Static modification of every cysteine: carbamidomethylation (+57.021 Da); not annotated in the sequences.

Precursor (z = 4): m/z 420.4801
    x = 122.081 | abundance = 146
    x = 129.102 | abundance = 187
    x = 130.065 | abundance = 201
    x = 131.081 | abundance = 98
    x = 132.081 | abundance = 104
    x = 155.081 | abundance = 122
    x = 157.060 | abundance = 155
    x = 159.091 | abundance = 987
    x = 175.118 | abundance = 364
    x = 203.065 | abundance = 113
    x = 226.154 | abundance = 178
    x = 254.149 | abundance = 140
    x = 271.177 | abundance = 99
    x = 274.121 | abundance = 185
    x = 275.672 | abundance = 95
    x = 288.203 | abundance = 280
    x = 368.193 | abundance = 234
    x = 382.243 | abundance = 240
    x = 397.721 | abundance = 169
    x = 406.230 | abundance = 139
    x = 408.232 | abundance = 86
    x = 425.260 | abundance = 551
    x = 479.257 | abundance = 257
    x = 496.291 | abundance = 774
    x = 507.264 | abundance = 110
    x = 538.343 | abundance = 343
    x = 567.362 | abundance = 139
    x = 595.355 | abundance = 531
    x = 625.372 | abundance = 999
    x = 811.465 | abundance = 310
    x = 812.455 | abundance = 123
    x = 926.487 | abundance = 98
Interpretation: KPGVNVASDWSIHLR
Confidence in the match: almost certain, 99%
Error: -2.3 ppm
Precursor neutral mass: 1677.891 Da
Stretches of unproven order: K1-P2, G3-V4
Fragment matches:
mz,ion
175.12,y1 +R
288.20,y2 +L
425.26,y3 +H
538.34,y4 +I
625.37,y5 +S
406.23,y6^2 +W
926.49,y7 +D
507.26,y8^2 +S
226.15,b2 +KP
382.24,b4 +GV
496.29,b5 +N
595.36,b6 +V
271.18,y2-NH3
408.23,y3-NH3
397.72,y6-NH3^2
479.26,b5-NH3
567.36,a6
155.08,int(PG)
203.07,int(SD)
254.15,int(PGV)
368.19,int(PGVN)
159.09,imm. W

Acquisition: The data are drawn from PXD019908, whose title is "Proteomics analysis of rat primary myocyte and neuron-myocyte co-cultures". The sample comes from Rattus norvegicus. Proteins were subjected to digestion with trypsin. Note that the instrument was Q Exactive.